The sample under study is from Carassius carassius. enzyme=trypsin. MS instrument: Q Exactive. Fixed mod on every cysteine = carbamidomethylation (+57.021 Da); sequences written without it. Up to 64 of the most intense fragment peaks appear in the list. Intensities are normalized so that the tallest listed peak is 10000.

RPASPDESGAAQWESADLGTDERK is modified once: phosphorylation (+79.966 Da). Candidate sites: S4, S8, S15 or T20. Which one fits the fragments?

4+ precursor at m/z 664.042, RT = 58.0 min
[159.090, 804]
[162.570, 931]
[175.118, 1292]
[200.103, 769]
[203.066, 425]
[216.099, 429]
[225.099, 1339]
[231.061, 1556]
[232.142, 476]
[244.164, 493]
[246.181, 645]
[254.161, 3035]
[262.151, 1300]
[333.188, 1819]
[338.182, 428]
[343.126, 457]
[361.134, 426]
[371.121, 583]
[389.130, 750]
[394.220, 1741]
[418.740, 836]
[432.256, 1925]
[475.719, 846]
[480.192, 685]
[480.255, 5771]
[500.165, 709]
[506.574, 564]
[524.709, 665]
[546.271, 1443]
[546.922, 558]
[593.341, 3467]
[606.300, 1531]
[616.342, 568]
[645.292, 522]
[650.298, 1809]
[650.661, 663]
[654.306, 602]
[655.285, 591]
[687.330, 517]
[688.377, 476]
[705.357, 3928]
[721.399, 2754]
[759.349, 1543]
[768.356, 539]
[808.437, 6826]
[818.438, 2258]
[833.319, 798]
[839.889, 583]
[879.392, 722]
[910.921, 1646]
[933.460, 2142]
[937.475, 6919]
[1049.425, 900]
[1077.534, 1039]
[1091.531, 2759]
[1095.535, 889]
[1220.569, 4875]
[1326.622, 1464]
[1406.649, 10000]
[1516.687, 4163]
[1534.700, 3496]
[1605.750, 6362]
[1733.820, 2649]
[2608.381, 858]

It is on S4, making the peptide RPAS[+79.9663]PDESGAAQWESADLGTDERK. S4 accounts for b7 at 833.319 and y17²⁺ at 910.921, which S8 cannot do. Judged by y11 at 1220.569, y12 at 1406.649 and y14 at 1605.750, the fit is to S4 and not to S15. Putting the modification on S4 matches y11 at 1220.569, y12 at 1406.649 and y14 at 1605.750; putting it on T20 does not.

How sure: 99%
Peaks accounted for:
  432.26 y3
  705.36 y6
  818.44 y7
  933.46 y8
  1091.53 y10
  546.27 y10²⁺
  1220.57 y11
  1406.65 y12
  1534.70 y13
  1605.75 y14
  1733.82 y16
  910.92 y17²⁺
  254.16 b2
  833.32 b7
  524.71 b10²⁺
  687.33 y6-H2O
  1516.69 y13-H2O
  759.35 y13-NH3²⁺
  394.22 b4-H3PO4
  606.30 b6-H3PO4
  879.39 b9-H3PO4
  480.19 b9-H2O²⁺
  475.72 b10-H3PO4²⁺
  200.10 internal AQ
  216.10 internal SGA
  159.09 W immonium
Looks chimeric with: DDGTESQIFASR, 2+, precursor 663.30. Ions: y1 175.12, b2 231.06, y2 262.15, y3 333.19, b4 389.13, y4 480.26, y5 593.34, y6 721.40, y8 937.48, y10 1095.54